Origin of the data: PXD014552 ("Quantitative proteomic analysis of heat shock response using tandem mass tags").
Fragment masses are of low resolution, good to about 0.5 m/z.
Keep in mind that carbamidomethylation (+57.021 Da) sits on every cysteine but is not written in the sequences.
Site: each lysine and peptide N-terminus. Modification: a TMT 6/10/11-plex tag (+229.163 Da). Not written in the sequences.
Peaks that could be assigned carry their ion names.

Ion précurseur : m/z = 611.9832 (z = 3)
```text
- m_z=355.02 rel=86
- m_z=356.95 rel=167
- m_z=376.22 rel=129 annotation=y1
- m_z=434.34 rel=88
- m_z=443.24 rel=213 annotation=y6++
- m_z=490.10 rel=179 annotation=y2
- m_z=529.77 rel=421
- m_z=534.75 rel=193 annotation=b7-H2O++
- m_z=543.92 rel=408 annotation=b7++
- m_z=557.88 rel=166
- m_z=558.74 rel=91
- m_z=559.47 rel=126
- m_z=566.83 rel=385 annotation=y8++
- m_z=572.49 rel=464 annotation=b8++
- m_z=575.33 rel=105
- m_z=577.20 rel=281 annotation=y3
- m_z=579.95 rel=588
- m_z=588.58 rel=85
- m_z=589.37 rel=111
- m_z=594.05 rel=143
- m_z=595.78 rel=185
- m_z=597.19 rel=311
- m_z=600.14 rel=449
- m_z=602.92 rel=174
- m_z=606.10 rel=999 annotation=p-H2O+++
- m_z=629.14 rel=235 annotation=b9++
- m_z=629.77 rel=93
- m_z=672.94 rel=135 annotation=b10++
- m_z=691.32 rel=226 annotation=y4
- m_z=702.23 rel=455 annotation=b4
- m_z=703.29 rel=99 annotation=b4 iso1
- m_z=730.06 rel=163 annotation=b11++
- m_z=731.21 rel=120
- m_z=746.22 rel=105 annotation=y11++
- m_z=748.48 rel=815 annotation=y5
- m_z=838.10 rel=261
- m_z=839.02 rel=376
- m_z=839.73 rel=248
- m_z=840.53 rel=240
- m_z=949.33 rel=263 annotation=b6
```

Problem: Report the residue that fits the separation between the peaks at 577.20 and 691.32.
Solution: They sit 114.12 apart, and that matches asparagine (N) (residue mass 114.04).

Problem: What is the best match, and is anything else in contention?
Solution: IMIDCSHGNSNK
Est. probability: 0.99

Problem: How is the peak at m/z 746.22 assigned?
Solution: m/z 746.22 is identified as y11++, representing the last 11 residues (MIDCSHGNSNK), charge 2+.

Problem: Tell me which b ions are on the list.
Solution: b4, b6, b7, b8, b9, b10 and b11.

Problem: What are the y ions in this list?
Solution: y1, y2, y3, y4, y5, y6, y8 and y11.